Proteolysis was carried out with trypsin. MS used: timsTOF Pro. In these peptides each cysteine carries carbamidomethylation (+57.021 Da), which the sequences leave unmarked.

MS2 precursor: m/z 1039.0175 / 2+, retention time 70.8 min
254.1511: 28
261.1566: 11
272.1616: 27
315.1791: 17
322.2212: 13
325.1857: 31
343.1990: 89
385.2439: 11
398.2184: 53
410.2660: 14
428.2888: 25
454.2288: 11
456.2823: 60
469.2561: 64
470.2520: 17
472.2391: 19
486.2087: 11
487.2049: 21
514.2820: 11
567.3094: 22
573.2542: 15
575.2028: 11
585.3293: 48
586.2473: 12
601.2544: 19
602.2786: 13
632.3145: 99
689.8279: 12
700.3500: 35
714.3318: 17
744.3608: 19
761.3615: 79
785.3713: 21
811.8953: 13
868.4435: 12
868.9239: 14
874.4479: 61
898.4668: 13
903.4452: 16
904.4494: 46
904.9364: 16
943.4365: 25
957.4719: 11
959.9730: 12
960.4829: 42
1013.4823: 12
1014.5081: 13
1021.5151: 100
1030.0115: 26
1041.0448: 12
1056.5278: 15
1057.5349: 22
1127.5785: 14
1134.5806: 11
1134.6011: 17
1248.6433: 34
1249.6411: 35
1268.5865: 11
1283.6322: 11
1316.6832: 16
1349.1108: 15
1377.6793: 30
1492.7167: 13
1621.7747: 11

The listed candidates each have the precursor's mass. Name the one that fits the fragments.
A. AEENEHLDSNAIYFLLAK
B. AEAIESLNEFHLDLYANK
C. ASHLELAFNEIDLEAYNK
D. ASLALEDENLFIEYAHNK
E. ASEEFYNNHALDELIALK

Candidate D. How many b and y ions match? 1 for A, 3 for B, 2 for C, 22 for D and 1 for E.

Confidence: almost certain
Marked peaks: 261.1566 = y2, 398.2184 = y3, 469.2561 = y4, 632.3145 = y5, 761.3615 = y6, 874.4479 = y7, 1021.5151 = y8, 1134.6011 = y9, 1248.6433 = y10, 1377.6793 = y11, 1492.7167 = y12, 1621.7747 = y13, 903.4452 = y15 2+, 959.9730 = y16 2+, 272.1616 = b3, 343.1990 = b4, 456.2823 = b5, 585.3293 = b6, 700.3500 = b7, 943.4365 = b9, 1056.5278 = b10, 1316.6832 = b12, 254.1511 = b3-H2O, 325.1857 = b4-H2O, 567.3094 = b6-H2O, 428.2888 = a5, 1030.0115 = p-H2O 2+, 385.2439 = int. SLAL, 486.2087 = int. YAHN, 487.2049 = int. LEDE, 1249.6411 = y10 iso1